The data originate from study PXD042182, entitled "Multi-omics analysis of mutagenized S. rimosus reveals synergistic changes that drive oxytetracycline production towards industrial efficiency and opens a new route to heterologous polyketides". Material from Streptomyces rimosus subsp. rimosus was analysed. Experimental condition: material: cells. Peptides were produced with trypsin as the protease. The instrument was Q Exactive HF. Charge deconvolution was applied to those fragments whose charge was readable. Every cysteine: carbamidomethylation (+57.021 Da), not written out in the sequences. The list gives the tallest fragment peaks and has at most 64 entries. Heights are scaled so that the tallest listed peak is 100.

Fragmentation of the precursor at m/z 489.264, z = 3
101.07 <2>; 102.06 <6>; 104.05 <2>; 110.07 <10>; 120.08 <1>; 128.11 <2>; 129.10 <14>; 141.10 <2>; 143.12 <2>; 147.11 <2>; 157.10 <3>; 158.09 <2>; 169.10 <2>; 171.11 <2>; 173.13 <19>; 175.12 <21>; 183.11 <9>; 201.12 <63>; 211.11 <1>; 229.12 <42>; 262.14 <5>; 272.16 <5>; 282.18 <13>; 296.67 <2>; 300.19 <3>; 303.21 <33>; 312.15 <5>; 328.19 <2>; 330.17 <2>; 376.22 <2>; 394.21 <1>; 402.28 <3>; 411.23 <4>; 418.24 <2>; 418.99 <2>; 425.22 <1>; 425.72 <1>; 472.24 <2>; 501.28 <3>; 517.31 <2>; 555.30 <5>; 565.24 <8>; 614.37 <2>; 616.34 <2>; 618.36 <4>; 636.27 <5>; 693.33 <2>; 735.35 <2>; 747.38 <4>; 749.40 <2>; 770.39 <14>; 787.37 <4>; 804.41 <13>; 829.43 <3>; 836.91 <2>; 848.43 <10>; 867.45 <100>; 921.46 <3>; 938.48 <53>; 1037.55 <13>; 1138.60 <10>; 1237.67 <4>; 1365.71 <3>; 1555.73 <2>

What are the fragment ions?
175.12 -> y1 +R, 303.21 -> y2 +K, 418.24 -> y3 +D, 555.30 -> y4 +H, 770.39 -> y6 +SQ, 867.45 -> y7 +P, 938.48 -> y8 +A, 1037.55 -> y9 +V, 1138.60 -> y10 +T, 1237.67 -> y11 +V, 229.12 -> b2 +VE, 328.19 -> b3 +V, 158.09 -> y1-NH3, 425.22 -> y7-H2O++, 425.72 -> y7-NH3++, 921.46 -> y8-NH3, 211.11 -> b2-H2O, 411.23 -> b4-H2O, 201.12 -> a2, 300.19 -> a3, 141.10 -> int(AP-CO), 143.12 -> int(VA-CO), 169.10 -> int(AP), 171.11 -> int(VA), 272.16 -> int(TVA), 312.15 -> int(EVT-H2O), 330.17 -> int(EVT), 565.24 -> int(PSQHD), 693.33 -> int(PSQHDK), 101.07 -> imm Q, 102.06 -> imm E, 110.07 -> imm H

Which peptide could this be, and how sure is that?
VEVTVAPSQHDKR (almost certain, 99%)

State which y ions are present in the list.
y1, y2, y3, y4, y6, y7, y8, y9, y10 and y11.

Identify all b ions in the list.
b2 and b3.

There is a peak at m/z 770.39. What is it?
m/z 770.39 represents y6, namely the last 6 residues (SQHDKR), charge 1+.